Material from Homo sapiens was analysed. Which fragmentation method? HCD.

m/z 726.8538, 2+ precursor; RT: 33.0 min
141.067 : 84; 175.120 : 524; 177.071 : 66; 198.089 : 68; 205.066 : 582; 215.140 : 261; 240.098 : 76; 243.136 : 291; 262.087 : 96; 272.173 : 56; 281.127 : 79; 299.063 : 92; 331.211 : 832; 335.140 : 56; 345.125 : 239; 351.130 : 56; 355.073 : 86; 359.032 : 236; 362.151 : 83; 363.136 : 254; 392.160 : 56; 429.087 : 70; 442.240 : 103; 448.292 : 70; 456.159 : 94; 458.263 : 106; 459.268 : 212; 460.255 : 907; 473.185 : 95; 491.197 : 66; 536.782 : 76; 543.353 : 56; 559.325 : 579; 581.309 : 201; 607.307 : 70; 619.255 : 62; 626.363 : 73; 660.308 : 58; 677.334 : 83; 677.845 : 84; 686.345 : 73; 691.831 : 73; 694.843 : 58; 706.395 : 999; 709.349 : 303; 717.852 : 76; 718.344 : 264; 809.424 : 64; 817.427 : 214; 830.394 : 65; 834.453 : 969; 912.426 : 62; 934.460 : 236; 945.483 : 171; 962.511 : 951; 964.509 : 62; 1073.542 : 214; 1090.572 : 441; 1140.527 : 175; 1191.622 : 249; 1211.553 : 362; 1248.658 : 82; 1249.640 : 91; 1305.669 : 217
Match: M[Oxidation]GGTQQQFVEGVR
Confidence: 0.99
Not ruled out: none close
Precursor mass error: +7.1 ppm
Matched intensity: 69%
Source protein: Catenin beta-1 (CTNNB1, P35222)
Position in protein: 553-565
Taxon: Homo sapiens
Observed mass: 1451.693 Da
Peak labels: 706.40 = y6; 834.45 = y7; 962.51 = y8; 460.26 = y4; 331.21 = y3; 205.07 = b2; 559.33 = y5; 175.12 = y1; 1090.57 = y9; 718.34 = p-NH3++; 363.14 = b4; 1191.62 = y10; 345.13 = b4-H2O; 1305.67 = y12; 1073.54 = y9-NH3; 817.43 = y7-NH3; 945.48 = y8-NH3; 442.24 = y4-H2O; 262.09 = b3; 473.19 = b5-H2O; 141.07 = b2-CH4SO; 536.78 = y9-H2O++; 717.85 = p-H2O++; 198.09 = b3-CH4SO; 177.07 = a2; 491.20 = b5; 619.26 = b6; 335.14 = a4